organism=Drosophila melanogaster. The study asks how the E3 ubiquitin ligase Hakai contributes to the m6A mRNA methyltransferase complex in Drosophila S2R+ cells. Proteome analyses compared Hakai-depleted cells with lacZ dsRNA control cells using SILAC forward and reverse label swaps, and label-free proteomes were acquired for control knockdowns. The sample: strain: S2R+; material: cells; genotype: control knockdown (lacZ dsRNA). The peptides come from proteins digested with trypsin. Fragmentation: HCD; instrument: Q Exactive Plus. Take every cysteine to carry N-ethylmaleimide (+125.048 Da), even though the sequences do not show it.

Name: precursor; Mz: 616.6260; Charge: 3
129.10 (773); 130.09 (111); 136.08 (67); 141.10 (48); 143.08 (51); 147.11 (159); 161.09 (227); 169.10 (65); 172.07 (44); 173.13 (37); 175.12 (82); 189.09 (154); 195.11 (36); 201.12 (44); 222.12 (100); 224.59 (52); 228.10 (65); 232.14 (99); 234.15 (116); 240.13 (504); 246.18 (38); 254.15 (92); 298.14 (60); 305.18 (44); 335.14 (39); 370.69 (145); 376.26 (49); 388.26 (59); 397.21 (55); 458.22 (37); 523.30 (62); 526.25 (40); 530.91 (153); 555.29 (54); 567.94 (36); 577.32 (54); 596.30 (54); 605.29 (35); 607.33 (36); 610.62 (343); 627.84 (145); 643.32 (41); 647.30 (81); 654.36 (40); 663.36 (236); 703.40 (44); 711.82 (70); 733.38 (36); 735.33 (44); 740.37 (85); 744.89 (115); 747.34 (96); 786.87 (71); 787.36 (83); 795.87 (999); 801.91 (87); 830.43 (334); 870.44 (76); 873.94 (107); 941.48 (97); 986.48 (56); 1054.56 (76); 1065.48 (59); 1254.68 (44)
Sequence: EKPAEVESDKDEWASK [confident, 99%]
Modified residues: none
Calculated monoisotopic mass: 1846.8585 Da
Precursor mass error: -1.3 ppm
Intensity explained: 53%
Cleavages seen: 9 of 15
Organism: Drosophila melanogaster
Precursor neutral mass: 1846.856 Da
Order taken from the database: E1-K2, V6-E7, S8-K10, D11-W13
Ion assignments:
129.10	y1-18
130.09	y1-17
147.11	y1
169.10	b3-18(2+)
234.15	y2
240.13	b2-18
298.14	int(PAE)
305.18	y3
397.21	int(PAEV)
526.25	int(PAEVE)
530.91	y14(3+)
610.62	precursor-18(3+)
647.30	y11(2+)
711.82	y12(2+)
735.33	y6
747.34	y13(2+)
786.87	y14-18(2+)
787.36	y14-18(2+) M+1
795.87	y14(2+)
1065.48	y9